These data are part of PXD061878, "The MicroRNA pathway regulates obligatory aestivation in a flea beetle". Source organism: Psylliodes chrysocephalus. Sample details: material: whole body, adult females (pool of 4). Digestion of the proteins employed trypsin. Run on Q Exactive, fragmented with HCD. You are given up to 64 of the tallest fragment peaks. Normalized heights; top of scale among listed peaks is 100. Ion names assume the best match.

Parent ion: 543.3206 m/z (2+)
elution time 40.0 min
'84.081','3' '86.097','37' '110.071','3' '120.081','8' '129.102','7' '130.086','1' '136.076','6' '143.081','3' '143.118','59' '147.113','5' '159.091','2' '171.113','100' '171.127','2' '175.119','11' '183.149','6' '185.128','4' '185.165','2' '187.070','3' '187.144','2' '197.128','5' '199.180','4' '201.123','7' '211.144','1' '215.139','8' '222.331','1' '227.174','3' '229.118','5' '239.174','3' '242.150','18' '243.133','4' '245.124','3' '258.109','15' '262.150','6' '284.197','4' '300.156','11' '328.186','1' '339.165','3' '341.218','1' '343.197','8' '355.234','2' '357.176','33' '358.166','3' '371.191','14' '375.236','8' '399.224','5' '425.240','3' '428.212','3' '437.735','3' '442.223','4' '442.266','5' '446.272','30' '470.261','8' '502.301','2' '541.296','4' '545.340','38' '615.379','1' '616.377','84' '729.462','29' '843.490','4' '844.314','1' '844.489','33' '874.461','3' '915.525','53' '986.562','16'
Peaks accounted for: 175.119 y1 +R; 262.150 y2 +S; 375.236 y3 +L; 446.272 y4 +A; 545.340 y5 +V; 616.377 y6 +A; 729.462 y7 +I; 844.489 y8 +D; 915.525 y9 +A; 986.562 y10 +A; 171.113 b2 +VA; 242.150 b3 +A; 357.176 b4 +D; 470.261 b5 +I; 541.296 b6 +A; 245.124 y2-NH3; 339.165 b4-H2O; 143.118 a2; 442.266 a5; 143.081 int. AA; 185.128 int. IA; 187.070 int. AD; 201.123 int. LS; 229.118 int. DI; 258.109 int. AAD; 284.197 int. IAV; 300.156 int. ADI; 355.234 int. IAVA; 371.191 int. AADI; 399.224 int. DIAV; 86.097 immonium L/I
Leading candidate: VAADIAVALSR, almost certain, 99%
Modified residues: none
Molecular formula: C47H84N14O15
Monoisotopic mass: 1084.6241 Da
Matched intensity: 85%
Species: Psylliodes chrysocephalus